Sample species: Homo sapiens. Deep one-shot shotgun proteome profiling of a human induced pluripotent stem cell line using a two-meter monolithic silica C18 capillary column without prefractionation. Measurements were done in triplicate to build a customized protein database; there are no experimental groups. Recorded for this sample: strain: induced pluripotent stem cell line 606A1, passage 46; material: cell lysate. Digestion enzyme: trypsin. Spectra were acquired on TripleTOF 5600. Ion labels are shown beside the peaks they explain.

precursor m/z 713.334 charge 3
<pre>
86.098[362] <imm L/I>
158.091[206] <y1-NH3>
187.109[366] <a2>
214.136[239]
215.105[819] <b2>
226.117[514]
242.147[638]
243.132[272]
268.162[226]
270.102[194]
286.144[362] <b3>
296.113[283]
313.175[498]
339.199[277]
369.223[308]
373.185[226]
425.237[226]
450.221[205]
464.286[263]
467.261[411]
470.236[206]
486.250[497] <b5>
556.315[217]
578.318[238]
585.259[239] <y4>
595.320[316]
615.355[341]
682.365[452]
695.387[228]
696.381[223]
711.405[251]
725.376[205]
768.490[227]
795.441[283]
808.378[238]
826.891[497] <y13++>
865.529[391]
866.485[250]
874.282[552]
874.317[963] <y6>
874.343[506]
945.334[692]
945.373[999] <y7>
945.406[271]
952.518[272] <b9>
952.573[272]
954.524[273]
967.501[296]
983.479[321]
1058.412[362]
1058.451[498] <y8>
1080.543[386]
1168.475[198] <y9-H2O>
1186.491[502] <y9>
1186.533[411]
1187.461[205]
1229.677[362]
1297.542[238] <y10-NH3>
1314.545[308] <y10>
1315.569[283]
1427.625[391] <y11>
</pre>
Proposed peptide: VDALSPQLQQLAC[Carbamidomethyl]EC[Carbamidomethyl]YSR [0.99]
Modifications: carbamidomethylation on C13 and carbamidomethylation on C15 | Calculated monoisotopic mass: 2136.9932 Da | Bonds covered: 10 of 17 | Protein: Proline-, glutamic acid- and leucine-rich protein 1 (PELP1, Q8IZL8) | Neutral mass: 2136.980 Da | Residues the ladder does not order: V1-D2, L4-S5, P6-Q7, C13-E14, C15-R18